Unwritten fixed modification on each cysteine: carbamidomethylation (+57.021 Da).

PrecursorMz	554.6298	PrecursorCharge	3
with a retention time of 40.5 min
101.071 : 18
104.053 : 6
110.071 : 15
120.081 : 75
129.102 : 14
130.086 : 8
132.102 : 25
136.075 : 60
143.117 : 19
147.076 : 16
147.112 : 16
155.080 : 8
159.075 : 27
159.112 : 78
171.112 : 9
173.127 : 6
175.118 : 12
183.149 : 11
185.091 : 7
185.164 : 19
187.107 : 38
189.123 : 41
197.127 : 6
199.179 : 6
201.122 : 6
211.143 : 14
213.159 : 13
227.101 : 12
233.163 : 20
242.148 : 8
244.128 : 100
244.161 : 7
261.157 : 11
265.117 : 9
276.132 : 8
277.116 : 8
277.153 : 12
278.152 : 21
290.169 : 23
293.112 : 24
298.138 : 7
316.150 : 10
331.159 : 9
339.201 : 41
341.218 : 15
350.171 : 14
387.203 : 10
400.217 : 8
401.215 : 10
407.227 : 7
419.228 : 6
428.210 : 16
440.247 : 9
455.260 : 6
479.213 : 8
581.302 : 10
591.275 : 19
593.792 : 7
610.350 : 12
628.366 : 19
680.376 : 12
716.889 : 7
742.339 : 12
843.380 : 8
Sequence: IVGPLPELTGDDNPPK - fairly high, 90%
Modified residues: none | Measured neutral mass: 1660.868 Da
What each peak is: y1-H2O+ (129.102) | y1-NH3+ (130.086) | y1+ (147.112) | y3++ (171.112) | a2+ (185.164) | b2+ (213.159) | y2+ (244.161) | y3+ (341.218) | y4+ (455.260) | y7+ (742.339) | y8+ (843.380)

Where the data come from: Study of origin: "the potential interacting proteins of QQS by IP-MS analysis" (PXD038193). This sample is of Arabidopsis thaliana origin. Sample details: material: anthers; time: flower stage 12-15; genotype: QQS overexpression (35S:QQS-Flag); extract: anti-FLAG immunoprecipitation. Proteolysis: trypsin. Measured on LTQ (HCD).